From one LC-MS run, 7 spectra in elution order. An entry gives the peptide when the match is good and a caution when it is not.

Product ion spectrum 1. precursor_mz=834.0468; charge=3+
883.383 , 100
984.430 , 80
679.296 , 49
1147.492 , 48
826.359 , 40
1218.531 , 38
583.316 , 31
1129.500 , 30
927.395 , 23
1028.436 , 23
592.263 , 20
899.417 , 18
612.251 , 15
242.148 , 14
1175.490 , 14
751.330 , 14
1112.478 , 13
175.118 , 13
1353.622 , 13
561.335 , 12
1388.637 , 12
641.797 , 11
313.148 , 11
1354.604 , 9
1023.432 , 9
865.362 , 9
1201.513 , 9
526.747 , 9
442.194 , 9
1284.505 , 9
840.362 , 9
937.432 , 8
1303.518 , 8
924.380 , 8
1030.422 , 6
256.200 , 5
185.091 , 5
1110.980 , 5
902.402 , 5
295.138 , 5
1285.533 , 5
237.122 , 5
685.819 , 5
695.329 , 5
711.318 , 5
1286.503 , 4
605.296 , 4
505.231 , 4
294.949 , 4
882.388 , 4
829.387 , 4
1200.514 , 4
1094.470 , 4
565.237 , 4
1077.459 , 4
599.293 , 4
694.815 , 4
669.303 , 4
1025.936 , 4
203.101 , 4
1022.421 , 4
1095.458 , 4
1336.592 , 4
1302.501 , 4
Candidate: ETPSQENGPTAK(ac)AYTGFSSNSER
Confidence in the match: 99%
Elemental formula: C104H158N30O42; Calculated monoisotopic mass: 2499.1150 Da; Intensity explained: 64%; Observed mass: 2499.119 Da
Peak labels:
175.118,y1 +R
505.231,y4 +NSE
592.263,y5 +S
679.296,y6 +S
826.359,y7 +F
883.383,y8 +G
442.194,y8++
984.430,y9 +T
1147.492,y10 +Y
1218.531,y11 +A
1388.637,y12 +K(ac)
694.815,y12++
829.387,y15++ +PTA
1112.478,b11
641.797,b12++ +K(ac)
1353.622,b13 +A
865.362,y8-H2O
565.237,y10-H2O++
1200.514,y11-H2O
1201.513,y11-NH3
685.819,y12-H2O++
1023.432,b10-H2O
1094.470,b11-H2O
1095.458,b11-NH3
1336.592,b13-NH3
902.402,b17-H2O++
203.101,a2
185.091,internal PS
242.148,internal AK(ac)
295.138,internal PSQ-H2O
313.148,internal PSQ

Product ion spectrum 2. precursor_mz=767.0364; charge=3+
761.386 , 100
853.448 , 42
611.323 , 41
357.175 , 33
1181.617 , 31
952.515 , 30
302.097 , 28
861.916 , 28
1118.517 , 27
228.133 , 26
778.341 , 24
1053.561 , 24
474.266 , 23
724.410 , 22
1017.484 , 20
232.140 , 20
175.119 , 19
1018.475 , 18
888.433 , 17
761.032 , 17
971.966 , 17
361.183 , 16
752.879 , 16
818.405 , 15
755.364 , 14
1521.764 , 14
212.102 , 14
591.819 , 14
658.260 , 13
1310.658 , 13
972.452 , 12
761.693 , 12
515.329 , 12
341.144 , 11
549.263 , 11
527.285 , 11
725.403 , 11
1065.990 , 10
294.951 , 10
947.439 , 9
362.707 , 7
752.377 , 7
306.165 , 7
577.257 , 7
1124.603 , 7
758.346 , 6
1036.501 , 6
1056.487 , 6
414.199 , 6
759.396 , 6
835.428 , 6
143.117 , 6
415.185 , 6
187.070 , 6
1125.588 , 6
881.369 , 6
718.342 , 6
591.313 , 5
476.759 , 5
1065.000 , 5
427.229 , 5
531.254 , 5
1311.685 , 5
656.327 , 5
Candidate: (ac)-KGEGYSNPNEGATVEIHLEGR
Confidence in the match: 99%
Elemental formula: C97H151N29O36; Calculated monoisotopic mass: 2298.0877 Da; Intensity explained: 72%; Observed mass: 2298.087 Da
Peak labels:
175.119,y1 +R
232.140,y2 +G
361.183,y3 +E
474.266,y4 +L
611.323,y5 +H
306.165,y5++
724.410,y6 +I
362.707,y6++
853.448,y7 +E
427.229,y7++
952.515,y8 +V
476.759,y8++
1053.561,y9 +T
527.285,y9++
1124.603,y10 +A
1181.617,y11 +G
591.313,y11++
1310.658,y12 +E
1521.764,y14 +PN
761.386,y14++
818.405,y15++ +N
861.916,y16++ +S
971.966,y18++ +GY
1036.501,y19++ +E
1065.000,y20++ +G
228.133,b2 +(ac)-KG
357.175,b3 +E
414.199,b4 +G
577.257,b5 +Y
778.341,b7 +SN
835.428,y7-H2O
752.377,y14-H2O++
752.879,y14-NH3++
1056.487,y20-NH3++
143.117,a1
549.263,a5
761.032,p-H2O+++
187.070,internal GE
212.102,internal NP
341.144,internal PNE

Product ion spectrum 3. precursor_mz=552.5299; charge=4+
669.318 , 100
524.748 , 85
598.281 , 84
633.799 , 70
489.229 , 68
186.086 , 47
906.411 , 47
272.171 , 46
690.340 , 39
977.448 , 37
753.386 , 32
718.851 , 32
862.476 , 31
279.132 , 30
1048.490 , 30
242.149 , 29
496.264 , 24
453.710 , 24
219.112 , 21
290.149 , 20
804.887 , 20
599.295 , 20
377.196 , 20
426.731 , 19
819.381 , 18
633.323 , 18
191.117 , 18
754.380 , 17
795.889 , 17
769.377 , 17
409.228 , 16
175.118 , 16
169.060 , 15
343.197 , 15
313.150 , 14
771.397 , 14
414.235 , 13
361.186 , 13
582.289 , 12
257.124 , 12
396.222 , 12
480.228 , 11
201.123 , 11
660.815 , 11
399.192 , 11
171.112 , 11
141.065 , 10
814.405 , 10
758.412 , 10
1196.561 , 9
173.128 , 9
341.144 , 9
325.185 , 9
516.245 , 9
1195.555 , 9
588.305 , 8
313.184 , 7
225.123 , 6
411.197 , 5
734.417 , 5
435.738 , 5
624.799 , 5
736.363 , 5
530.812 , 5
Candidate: ANATAK(ac)ATVAAFAASEGHSHPR
Confidence in the match: 75%
Close rivals: (ac)-ANATAKATVAAFAASEGHSHPR - 25%
Same sequence; the site is what is uncertain.
Observed mass: 2206.090 Da
Peak labels (top candidate):
175.118,y1 +R
272.171,y2 +P
409.228,y3 +H
496.264,y4 +S
633.323,y5 +H
690.340,y6 +G
819.381,y7 +E
906.411,y8 +S
453.710,y8++
977.448,y9 +A
489.229,y9++
1048.490,y10 +A
524.748,y10++
1195.555,y11 +F
598.281,y11++
399.192,y11+++
633.799,y12++ +A
669.318,y13++ +A
718.851,y14++ +V
769.377,y15++ +T
804.887,y16++ +A
186.086,b2 +AN
257.124,b3 +A
771.397,b8
435.738,b9++ +V
480.228,y9-H2O++
624.799,y12-H2O++
795.889,y16-H2O++
169.060,b2-NH3
341.144,b4-NH3
411.197,b5-H2O
582.289,b6-NH3
753.386,b8-H2O
377.196,b8-H2O++
426.731,b9-H2O++
736.363,p+++
171.112,internal VA
173.128,internal TV-CO
191.117,internal AF-CO
201.123,internal TV
219.112,internal AF
242.149,internal AK(ac)
290.149,internal AAF
313.184,internal AK(ac)A
325.185,internal TAK(ac)-H2O
343.197,internal TAK(ac)
361.186,internal AAFA
414.235,internal ATAK(ac)
1196.561,y11 M+1

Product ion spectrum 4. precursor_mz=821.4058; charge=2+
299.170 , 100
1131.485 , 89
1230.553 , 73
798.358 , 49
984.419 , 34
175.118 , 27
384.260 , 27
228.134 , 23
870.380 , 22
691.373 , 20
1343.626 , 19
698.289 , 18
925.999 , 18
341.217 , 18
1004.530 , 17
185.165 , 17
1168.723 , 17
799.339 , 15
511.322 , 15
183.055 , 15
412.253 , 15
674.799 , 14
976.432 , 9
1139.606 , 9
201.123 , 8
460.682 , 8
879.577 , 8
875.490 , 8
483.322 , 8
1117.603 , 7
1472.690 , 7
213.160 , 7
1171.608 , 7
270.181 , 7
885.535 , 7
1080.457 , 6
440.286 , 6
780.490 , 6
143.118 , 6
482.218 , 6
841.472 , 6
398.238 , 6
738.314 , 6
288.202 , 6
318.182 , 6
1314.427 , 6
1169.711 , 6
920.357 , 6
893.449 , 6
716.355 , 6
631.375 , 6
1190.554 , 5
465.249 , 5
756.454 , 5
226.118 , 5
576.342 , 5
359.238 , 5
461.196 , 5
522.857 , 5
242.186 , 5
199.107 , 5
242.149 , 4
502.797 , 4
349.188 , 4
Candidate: (ac)-KGAIVFNATSEFC(cam)R
Confidence in the match: 95%
Elemental formula: C72H112N20O22S; Calculated monoisotopic mass: 1640.7981 Da; Intensity explained: 58%; Observed mass: 1640.797 Da
Peak labels:
175.118,y1 +R
482.218,y3 +FC(cam)
698.289,y5 +SE
799.339,y6 +T
870.380,y7 +A
984.419,y8 +N
1131.485,y9 +F
1230.553,y10 +V
1343.626,y11 +I
228.134,b2 +(ac)-KG
299.170,b3 +A
412.253,b4 +I
511.322,b5 +V
143.118,a1
384.260,a4
185.165,internal IV-CO
213.160,internal IV
242.149,internal GAI
341.217,internal GAIV

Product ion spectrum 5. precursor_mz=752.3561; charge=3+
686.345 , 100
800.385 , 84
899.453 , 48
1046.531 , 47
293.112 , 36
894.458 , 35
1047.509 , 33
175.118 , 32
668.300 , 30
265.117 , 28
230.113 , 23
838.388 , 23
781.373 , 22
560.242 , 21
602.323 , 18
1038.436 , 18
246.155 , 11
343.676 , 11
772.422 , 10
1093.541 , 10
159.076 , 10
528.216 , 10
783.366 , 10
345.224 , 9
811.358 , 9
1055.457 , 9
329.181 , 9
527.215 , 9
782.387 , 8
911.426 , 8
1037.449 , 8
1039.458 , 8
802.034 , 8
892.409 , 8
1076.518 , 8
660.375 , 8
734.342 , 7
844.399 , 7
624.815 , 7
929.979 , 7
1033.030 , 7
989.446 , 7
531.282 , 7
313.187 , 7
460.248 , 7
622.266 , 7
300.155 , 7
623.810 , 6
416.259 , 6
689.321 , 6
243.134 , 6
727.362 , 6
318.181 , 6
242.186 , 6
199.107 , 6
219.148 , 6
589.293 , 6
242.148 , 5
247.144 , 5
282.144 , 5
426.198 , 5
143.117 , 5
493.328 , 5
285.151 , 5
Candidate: YEIDTGEETK(carb)FVNPEDVAR
Confidence in the match: 70%
Close rivals: (carb)-YEIDTGEETKFVNPEDVAR - 25%
Same sequence; the site is what is uncertain.
Observed mass: 2254.046 Da
Peak labels (top candidate):
175.118,y1 +R
246.155,y2 +A
345.224,y3 +V
460.248,y4 +D
589.293,y5 +E
686.345,y6 +P
343.676,y6++
800.385,y7 +N
899.453,y8 +V
1046.531,y9 +F
293.112,b2 +YE
622.266,b5 +IDT
1038.436,b9
782.387,y7-H2O
783.366,y7-NH3
265.117,a2
159.076,internal TG
219.148,internal FV-CO
243.134,internal EI
247.144,internal FV

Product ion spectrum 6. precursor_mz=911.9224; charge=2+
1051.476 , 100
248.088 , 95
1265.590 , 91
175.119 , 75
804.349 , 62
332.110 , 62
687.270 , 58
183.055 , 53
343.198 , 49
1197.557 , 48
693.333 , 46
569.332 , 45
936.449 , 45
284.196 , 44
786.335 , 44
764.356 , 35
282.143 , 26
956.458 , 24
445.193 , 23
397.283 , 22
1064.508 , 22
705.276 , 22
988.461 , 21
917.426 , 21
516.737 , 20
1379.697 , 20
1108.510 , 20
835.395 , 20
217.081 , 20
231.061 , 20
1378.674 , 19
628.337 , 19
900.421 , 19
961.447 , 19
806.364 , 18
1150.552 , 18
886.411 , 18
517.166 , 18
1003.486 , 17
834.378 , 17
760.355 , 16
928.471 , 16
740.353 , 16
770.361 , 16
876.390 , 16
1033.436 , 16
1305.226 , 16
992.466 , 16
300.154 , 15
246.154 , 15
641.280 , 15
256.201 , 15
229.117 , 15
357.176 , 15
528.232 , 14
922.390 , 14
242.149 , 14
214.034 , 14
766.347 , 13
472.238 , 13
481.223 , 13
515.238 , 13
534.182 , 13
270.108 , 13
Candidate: SEDLLDVDTAAGGFQQ(deam)R
Confidence in the match: 60%
Close rivals: SEDLLDVDTAAGGFQ(deam)QR - 35%
Same sequence; the site is what is uncertain.
Observed mass: 1821.830 Da
Peak labels (top candidate):
175.119,y1 +R
693.333,y6
764.356,y7 +A
835.395,y8 +A
936.449,y9 +T
1051.476,y10 +D
1150.552,y11 +V
1265.590,y12 +D
1378.674,y13 +L
217.081,b2 +SE
332.110,b3 +D
445.193,b4 +L
988.461,b9

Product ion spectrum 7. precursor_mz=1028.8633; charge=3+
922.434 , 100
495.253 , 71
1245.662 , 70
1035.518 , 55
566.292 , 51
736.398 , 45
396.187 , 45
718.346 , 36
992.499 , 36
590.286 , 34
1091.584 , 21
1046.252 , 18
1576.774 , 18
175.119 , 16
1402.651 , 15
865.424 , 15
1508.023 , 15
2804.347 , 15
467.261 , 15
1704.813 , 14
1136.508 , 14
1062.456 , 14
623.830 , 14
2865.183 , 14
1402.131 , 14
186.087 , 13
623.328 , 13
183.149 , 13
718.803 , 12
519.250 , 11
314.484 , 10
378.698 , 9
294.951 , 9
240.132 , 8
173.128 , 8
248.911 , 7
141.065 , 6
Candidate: QVGQVAK(carb)QQVASLETNDPILGFQATNER
Confidence in the match: 75%
Close rivals: (carb)-QVGQVAKQQVASLETNDPILGFQATNER - 15%
Same sequence; the site is what is uncertain.
Observed mass: 3083.568 Da
Peak labels (top candidate):
175.119,y1 +R
519.250,y4 +TNE
590.286,y5 +A
718.346,y6 +Q
922.434,y8 +GF
1035.518,y9 +L
1245.662,y11 +PI
623.328,y11++
1704.813,y15
396.187,b4-NH3
495.253,b5-NH3
566.292,b6-NH3
1091.584,b10-H2O
186.087,internal GQ
623.830,y11++ M+1

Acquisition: Sample organism: Homo sapiens. Sample conditions: run type: fraction series; strain: Jurkat; material: cell lysate; extract: ubiquitinated peptides (COFRADIC enrichment); method: Q Exactive. The digestion used trypsin. Fragmentation was carried out by HCD.